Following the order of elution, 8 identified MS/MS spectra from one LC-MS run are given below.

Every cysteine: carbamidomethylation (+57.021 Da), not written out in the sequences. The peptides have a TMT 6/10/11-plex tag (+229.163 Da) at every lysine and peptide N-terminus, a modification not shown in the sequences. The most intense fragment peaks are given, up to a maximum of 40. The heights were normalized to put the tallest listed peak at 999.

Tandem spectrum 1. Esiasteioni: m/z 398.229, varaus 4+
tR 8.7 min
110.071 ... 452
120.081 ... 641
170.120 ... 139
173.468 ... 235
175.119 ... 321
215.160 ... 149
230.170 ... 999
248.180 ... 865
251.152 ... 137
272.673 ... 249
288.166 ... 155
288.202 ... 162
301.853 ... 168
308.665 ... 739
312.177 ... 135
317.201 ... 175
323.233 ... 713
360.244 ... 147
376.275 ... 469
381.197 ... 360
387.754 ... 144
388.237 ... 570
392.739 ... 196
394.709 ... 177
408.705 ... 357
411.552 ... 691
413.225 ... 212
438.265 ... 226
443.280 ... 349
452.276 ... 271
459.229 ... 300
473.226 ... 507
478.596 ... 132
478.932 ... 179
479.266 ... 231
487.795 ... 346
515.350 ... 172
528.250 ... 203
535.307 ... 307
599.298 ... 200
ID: RDDAEEIRK
Match confidence: 0.99
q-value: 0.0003
Precursor neutral mass: 1588.887 Da
Order not fixed by the main ion series: R1-D2, I7-R8
Ions assigned:
110.071 ... 452 ?
120.081 ... 641 ?
170.120 ... 139 ?
173.468 ... 235 ?
175.119 ... 321 ?
215.160 ... 149 ?
230.170 ... 999 intact tag
248.180 ... 865 ?
251.152 ... 137 b2²⁺
272.673 ... 249 ?
288.166 ... 155 ?
288.202 ... 162 ?
301.853 ... 168 y5³⁺
308.665 ... 739 b3²⁺
312.177 ... 135 ?
317.201 ... 175 ?
323.233 ... 713 y3²⁺
360.244 ... 147 ?
376.275 ... 469 y1
381.197 ... 360 ?
387.754 ... 144 y4²⁺
388.237 ... 570 ?
392.739 ... 196 ?
394.709 ... 177 ?
408.705 ... 357 b5²⁺
411.552 ... 691 ?
413.225 ... 212 ?
438.265 ... 226 ?
443.280 ... 349 ?
452.276 ... 271 y5²⁺
459.229 ... 300 ?
473.226 ... 507 b6²⁺
478.596 ... 132 ?
478.932 ... 179 ?
479.266 ... 231 ?
487.795 ... 346 y6²⁺
515.350 ... 172 y2-NH3
528.250 ... 203 ?
535.307 ... 307 ?
599.298 ... 200 b3-NH3

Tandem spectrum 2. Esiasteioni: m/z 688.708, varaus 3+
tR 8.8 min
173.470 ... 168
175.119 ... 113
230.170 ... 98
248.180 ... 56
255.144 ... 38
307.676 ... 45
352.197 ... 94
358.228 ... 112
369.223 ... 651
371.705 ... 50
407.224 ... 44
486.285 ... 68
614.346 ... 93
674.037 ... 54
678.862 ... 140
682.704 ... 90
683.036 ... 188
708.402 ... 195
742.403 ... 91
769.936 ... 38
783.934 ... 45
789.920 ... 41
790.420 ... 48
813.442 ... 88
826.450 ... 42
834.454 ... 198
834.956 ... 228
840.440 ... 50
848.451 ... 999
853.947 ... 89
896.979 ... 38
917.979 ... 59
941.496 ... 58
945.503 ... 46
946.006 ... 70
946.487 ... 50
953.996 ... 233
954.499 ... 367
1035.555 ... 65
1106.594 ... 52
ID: QQQQAQASTRPIEPPR
Match confidence: 0.99
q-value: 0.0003
Precursor neutral mass: 2063.102 Da
Order not fixed by the main ion series: A7-R10, P11-I12
Ions assigned:
173.470 ... 168 ?
175.119 ... 113 y1
230.170 ... 98 intact tag
248.180 ... 56 ?
255.144 ... 38 y2-NH3
307.676 ... 45 ?
352.197 ... 94 y3-NH3
358.228 ... 112 b1
369.223 ... 651 y3
371.705 ... 50 ?
407.224 ... 44 ?
486.285 ... 68 b2
614.346 ... 93 b3
674.037 ... 54 ?
678.862 ... 140 b10²⁺
682.704 ... 90 precursor-H2O³⁺
683.036 ... 188 precursor-NH3³⁺
708.402 ... 195 y6
742.403 ... 91 b4
769.936 ... 38 ?
783.934 ... 45 b12²⁺
789.920 ... 41 y14²⁺
790.420 ... 48 y14²⁺ iso1
813.442 ... 88 b5
826.450 ... 42 ?
834.454 ... 198 ?
834.956 ... 228 ?
840.440 ... 50 ?
848.451 ... 999 b13²⁺
853.947 ... 89 y15²⁺
896.979 ... 38 b14²⁺
917.979 ... 59 ?
941.496 ... 58 b6
945.503 ... 46 b15²⁺
946.006 ... 70 b15²⁺ iso1
946.487 ... 50 ?
953.996 ... 233 ?
954.499 ... 367 ?
1035.555 ... 65 y9-NH3
1106.594 ... 52 y10-NH3

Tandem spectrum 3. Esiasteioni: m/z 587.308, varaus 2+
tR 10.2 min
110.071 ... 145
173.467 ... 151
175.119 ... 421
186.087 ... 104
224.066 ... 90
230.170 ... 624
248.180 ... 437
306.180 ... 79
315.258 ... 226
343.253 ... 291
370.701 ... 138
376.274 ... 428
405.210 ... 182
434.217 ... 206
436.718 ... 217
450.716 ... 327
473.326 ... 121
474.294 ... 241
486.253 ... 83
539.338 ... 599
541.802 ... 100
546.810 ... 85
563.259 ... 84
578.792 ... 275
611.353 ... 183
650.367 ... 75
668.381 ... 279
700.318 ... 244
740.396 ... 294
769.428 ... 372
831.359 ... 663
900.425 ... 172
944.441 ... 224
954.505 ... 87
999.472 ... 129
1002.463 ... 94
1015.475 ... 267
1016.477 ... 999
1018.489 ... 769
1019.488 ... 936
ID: IMHECVR
Match confidence: 0.99
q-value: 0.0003
Precursor neutral mass: 1172.601 Da
Order not fixed by the main ion series: none
Ions assigned:
110.071 ... 145 imm H
173.467 ... 151 ?
175.119 ... 421 y1
186.087 ... 104 ?
224.066 ... 90 ?
230.170 ... 624 intact tag
248.180 ... 437 ?
306.180 ... 79 ?
315.258 ... 226 a1
343.253 ... 291 b1
370.701 ... 138 b4²⁺
376.274 ... 428 ?
405.210 ... 182 ?
434.217 ... 206 y3
436.718 ... 217 ?
450.716 ... 327 b5²⁺
473.326 ... 121 ?
474.294 ... 241 b2
486.253 ... 83 ?
539.338 ... 599 ?
541.802 ... 100 ?
546.810 ... 85 ?
563.259 ... 84 y4
578.792 ... 275 precursor-NH3²⁺
611.353 ... 183 b3
650.367 ... 75 ?
668.381 ... 279 ?
700.318 ... 244 y5
740.396 ... 294 b4
769.428 ... 372 ?
831.359 ... 663 y6
900.425 ... 172 b5
944.441 ... 224 ?
954.505 ... 87 ?
999.472 ... 129 ?
1002.463 ... 94 ?
1015.475 ... 267 ?
1016.477 ... 999 ?
1018.489 ... 769 ?
1019.488 ... 936 ?

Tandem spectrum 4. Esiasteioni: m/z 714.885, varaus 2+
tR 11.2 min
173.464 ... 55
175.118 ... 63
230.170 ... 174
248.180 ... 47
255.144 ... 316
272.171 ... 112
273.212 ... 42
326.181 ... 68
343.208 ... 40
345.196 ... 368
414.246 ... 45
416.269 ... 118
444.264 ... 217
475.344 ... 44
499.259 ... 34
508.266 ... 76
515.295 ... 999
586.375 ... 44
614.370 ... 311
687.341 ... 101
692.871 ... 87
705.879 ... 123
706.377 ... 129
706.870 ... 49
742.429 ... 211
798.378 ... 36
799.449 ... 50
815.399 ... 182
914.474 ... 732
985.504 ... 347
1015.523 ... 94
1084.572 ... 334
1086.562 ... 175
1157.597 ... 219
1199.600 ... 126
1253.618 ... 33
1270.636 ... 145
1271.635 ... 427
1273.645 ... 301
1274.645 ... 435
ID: DVAVQGDTAAPR
Match confidence: 0.99
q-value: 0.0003
Precursor neutral mass: 1427.755 Da
Order not fixed by the main ion series: A3-V4
Ions assigned:
173.464 ... 55 ?
175.118 ... 63 y1
230.170 ... 174 intact tag
248.180 ... 47 ?
255.144 ... 316 y2-NH3
272.171 ... 112 y2
273.212 ... 42 ?
326.181 ... 68 y3-NH3
343.208 ... 40 y3
345.196 ... 368 b1
414.246 ... 45 y4
416.269 ... 118 a2
444.264 ... 217 b2
475.344 ... 44 ?
499.259 ... 34 ?
508.266 ... 76 ?
515.295 ... 999 ?
586.375 ... 44 a4
614.370 ... 311 b4
687.341 ... 101 y7
692.871 ... 87 ?
705.879 ... 123 precursor-H2O²⁺
706.377 ... 129 precursor-NH3²⁺
706.870 ... 49 ?
742.429 ... 211 b5
798.378 ... 36 y8-NH3
799.449 ... 50 b6
815.399 ... 182 y8
914.474 ... 732 b7
985.504 ... 347 y10
1015.523 ... 94 b8
1084.572 ... 334 y11
1086.562 ... 175 b9
1157.597 ... 219 b10
1199.600 ... 126 ?
1253.618 ... 33 ?
1270.636 ... 145 ?
1271.635 ... 427 ?
1273.645 ... 301 ?
1274.645 ... 435 ?

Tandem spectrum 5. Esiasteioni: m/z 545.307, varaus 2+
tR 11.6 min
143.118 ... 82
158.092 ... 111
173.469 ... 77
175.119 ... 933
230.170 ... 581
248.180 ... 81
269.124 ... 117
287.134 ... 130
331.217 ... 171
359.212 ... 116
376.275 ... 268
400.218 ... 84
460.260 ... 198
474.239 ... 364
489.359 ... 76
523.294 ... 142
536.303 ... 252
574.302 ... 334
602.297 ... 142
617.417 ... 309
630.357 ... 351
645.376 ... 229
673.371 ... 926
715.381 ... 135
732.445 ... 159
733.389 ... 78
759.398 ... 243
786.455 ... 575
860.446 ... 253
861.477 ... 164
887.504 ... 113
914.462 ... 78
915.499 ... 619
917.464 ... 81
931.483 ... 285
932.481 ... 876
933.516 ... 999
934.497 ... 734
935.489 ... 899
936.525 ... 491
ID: TEGGVLER
Match confidence: 0.99
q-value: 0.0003
Precursor neutral mass: 1088.599 Da
Order not fixed by the main ion series: none
Ions assigned:
143.118 ... 82 ?
158.092 ... 111 y1-NH3
173.469 ... 77 ?
175.119 ... 933 y1
230.170 ... 581 intact tag
248.180 ... 81 ?
269.124 ... 117 ?
287.134 ... 130 y2-NH3
331.217 ... 171 b1
359.212 ... 116 ?
376.275 ... 268 ?
400.218 ... 84 y3-NH3
460.260 ... 198 b2
474.239 ... 364 ?
489.359 ... 76 ?
523.294 ... 142 ?
536.303 ... 252 precursor-H2O²⁺
574.302 ... 334 b4
602.297 ... 142 ?
617.417 ... 309 ?
630.357 ... 351 y6
645.376 ... 229 a5
673.371 ... 926 b5
715.381 ... 135 ?
732.445 ... 159 ?
733.389 ... 78 ?
759.398 ... 243 y7
786.455 ... 575 b6
860.446 ... 253 ?
861.477 ... 164 ?
887.504 ... 113 a7
914.462 ... 78 ?
915.499 ... 619 b7
917.464 ... 81 ?
931.483 ... 285 ?
932.481 ... 876 ?
933.516 ... 999 ?
934.497 ... 734 ?
935.489 ... 899 ?
936.525 ... 491 ?

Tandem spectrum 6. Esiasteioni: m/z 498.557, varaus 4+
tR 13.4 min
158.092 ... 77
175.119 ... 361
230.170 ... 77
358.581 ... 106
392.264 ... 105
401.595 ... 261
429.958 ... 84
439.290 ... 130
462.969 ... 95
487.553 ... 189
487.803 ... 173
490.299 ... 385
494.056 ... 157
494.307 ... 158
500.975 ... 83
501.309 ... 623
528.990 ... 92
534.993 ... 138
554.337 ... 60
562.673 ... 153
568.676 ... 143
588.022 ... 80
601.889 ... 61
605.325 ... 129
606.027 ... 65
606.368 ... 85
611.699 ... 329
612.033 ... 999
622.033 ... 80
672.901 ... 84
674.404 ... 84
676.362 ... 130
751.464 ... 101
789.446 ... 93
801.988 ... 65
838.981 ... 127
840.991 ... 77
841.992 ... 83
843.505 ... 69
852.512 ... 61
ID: KKEELADTTLR
Match confidence: 0.99
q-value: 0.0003
Precursor neutral mass: 1990.199 Da
Order not fixed by the main ion series: K1-E3
Ions assigned:
158.092 ... 77 y1-NH3
175.119 ... 361 y1
230.170 ... 77 intact tag
358.581 ... 106 b3³⁺
392.264 ... 105 ?
401.595 ... 261 b4³⁺
429.958 ... 84 ?
439.290 ... 130 b5³⁺
462.969 ... 95 b6³⁺
487.553 ... 189 ?
487.803 ... 173 ?
490.299 ... 385 y4
494.056 ... 157 precursor-H2O⁴⁺
494.307 ... 158 precursor-H2O⁴⁺ iso1
500.975 ... 83 ?
501.309 ... 623 b7³⁺
528.990 ... 92 ?
534.993 ... 138 b8³⁺
554.337 ... 60 ?
562.673 ... 153 ?
568.676 ... 143 b9³⁺
588.022 ... 80 ?
601.889 ... 61 b4²⁺
605.325 ... 129 y5
606.027 ... 65 ?
606.368 ... 85 b10³⁺
611.699 ... 329 ?
612.033 ... 999 ?
622.033 ... 80 ?
672.901 ... 84 ?
674.404 ... 84 ?
676.362 ... 130 y6
751.464 ... 101 b7²⁺
789.446 ... 93 y7
801.988 ... 65 b8²⁺
838.981 ... 127 ?
840.991 ... 77 ?
841.992 ... 83 ?
843.505 ... 69 b9-H2O²⁺
852.512 ... 61 b9²⁺

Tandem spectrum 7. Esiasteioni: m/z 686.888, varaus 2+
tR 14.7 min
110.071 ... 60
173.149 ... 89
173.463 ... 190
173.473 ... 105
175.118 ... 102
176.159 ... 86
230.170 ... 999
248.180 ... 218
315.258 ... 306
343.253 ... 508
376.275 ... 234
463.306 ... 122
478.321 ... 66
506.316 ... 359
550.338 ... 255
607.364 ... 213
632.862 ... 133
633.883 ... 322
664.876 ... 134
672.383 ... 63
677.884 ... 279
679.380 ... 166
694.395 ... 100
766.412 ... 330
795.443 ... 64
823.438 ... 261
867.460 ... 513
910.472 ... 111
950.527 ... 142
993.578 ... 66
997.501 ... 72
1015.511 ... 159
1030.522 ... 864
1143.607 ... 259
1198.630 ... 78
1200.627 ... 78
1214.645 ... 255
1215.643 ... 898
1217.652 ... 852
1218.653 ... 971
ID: LYTSESSK
Match confidence: 0.99
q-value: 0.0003
Precursor neutral mass: 1371.761 Da
Order not fixed by the main ion series: none
Ions assigned:
110.071 ... 60 ?
173.149 ... 89 ?
173.463 ... 190 ?
173.473 ... 105 ?
175.118 ... 102 ?
176.159 ... 86 ?
230.170 ... 999 intact tag
248.180 ... 218 ?
315.258 ... 306 a1
343.253 ... 508 b1
376.275 ... 234 y1
463.306 ... 122 y2
478.321 ... 66 a2
506.316 ... 359 b2
550.338 ... 255 y3
607.364 ... 213 b3
632.862 ... 133 ?
633.883 ... 322 ?
664.876 ... 134 ?
672.383 ... 63 ?
677.884 ... 279 precursor-H2O²⁺
679.380 ... 166 y4
694.395 ... 100 b4
766.412 ... 330 y5
795.443 ... 64 a5
823.438 ... 261 b5
867.460 ... 513 y6
910.472 ... 111 b6
950.527 ... 142 ?
993.578 ... 66 ?
997.501 ... 72 b7
1015.511 ... 159 ?
1030.522 ... 864 y7
1143.607 ... 259 ?
1198.630 ... 78 ?
1200.627 ... 78 ?
1214.645 ... 255 ?
1215.643 ... 898 ?
1217.652 ... 852 ?
1218.653 ... 971 ?

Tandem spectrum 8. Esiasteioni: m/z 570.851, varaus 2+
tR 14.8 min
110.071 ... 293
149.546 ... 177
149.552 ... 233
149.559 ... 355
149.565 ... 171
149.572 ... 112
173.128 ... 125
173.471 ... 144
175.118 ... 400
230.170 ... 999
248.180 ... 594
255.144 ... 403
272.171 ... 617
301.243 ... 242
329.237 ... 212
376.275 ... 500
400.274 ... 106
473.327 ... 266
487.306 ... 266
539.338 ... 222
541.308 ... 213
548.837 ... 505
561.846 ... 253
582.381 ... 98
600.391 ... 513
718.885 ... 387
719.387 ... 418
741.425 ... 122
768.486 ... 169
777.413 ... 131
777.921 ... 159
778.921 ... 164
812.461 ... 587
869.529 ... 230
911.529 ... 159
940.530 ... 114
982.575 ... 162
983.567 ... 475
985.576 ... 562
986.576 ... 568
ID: VASIPATPR
Match confidence: 0.99
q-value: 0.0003
Precursor neutral mass: 1139.687 Da
Order not fixed by the main ion series: P5-A6
Ions assigned:
110.071 ... 293 ?
149.546 ... 177 ?
149.552 ... 233 ?
149.559 ... 355 ?
149.565 ... 171 ?
149.572 ... 112 ?
173.128 ... 125 ?
173.471 ... 144 ?
175.118 ... 400 y1
230.170 ... 999 intact tag
248.180 ... 594 ?
255.144 ... 403 y2-NH3
272.171 ... 617 y2
301.243 ... 242 a1
329.237 ... 212 b1
376.275 ... 500 ?
400.274 ... 106 b2
473.327 ... 266 ?
487.306 ... 266 b3
539.338 ... 222 ?
541.308 ... 213 y5
548.837 ... 505 ?
561.846 ... 253 precursor-H2O²⁺
582.381 ... 98 b4-H2O
600.391 ... 513 b4
718.885 ... 387 ?
719.387 ... 418 ?
741.425 ... 122 y7
768.486 ... 169 b6
777.413 ... 131 ?
777.921 ... 159 ?
778.921 ... 164 ?
812.461 ... 587 y8
869.529 ... 230 b7
911.529 ... 159 ?
940.530 ... 114 ?
982.575 ... 162 ?
983.567 ... 475 ?
985.576 ... 562 ?
986.576 ... 568 ?

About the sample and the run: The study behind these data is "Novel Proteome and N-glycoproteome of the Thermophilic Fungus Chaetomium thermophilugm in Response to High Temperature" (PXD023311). The sample was prepared from Thermochaetoides thermophila. Recorded for this sample: strain: CGMCC 3.17990; material: mycelium; medium: CCM medium; time: 3 days growth; temperature: 30, 50 and 55 °C mixed in one TMT set; fraction: 4. Enzymatic digestion was performed using trypsin. Spectra were acquired by HCD fragmentation; the instrument was Q Exactive Plus.